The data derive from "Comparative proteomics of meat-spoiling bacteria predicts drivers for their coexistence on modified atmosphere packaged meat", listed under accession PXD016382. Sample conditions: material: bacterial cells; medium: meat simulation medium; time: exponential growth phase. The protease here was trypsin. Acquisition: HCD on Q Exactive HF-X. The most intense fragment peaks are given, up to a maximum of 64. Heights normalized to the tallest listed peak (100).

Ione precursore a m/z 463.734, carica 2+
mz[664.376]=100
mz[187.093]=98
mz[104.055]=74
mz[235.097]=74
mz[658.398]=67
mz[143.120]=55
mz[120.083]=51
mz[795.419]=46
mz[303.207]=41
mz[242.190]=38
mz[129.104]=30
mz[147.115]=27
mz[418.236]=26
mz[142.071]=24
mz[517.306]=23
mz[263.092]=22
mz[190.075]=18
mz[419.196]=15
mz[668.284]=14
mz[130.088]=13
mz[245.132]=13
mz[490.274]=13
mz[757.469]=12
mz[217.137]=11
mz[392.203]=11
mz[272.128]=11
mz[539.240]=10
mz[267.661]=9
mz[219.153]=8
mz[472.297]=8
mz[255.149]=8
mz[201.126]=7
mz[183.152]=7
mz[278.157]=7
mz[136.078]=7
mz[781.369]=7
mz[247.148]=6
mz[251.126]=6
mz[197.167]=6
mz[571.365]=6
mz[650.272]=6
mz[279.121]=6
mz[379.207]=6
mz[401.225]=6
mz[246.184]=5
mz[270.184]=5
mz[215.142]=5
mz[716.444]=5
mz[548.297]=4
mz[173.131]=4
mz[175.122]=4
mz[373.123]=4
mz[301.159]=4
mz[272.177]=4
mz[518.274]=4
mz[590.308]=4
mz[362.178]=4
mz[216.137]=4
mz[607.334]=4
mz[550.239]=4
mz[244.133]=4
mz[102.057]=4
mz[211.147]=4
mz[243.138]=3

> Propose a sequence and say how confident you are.
1. MMFVDGVK (99%)

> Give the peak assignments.
104.055 [imm(M)] | 120.083 [imm(F)] | 129.104 [y1-H2O] | 130.088 [y1-NH3] | 147.115 [y1] | 219.153 [internal-FV-CO] | 235.097 [a2] | 246.184 [y2] | 247.148 [internal-FV] | 251.126 [internal-MF-CO] | 263.092 [b2] | 272.128 [internal-VDG] | 279.121 [internal-MF] | 303.207 [y3] | 362.178 [internal-FVD] | 418.236 [y4] | 419.196 [internal-FVDG] | 517.306 [y5] | 664.376 [y6] | 795.419 [y7]

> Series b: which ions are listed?
b2.

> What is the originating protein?
GTPase Obg (obgE, A0A2X0QI09, Brochothrix thermosphacta), residues 1 to 8.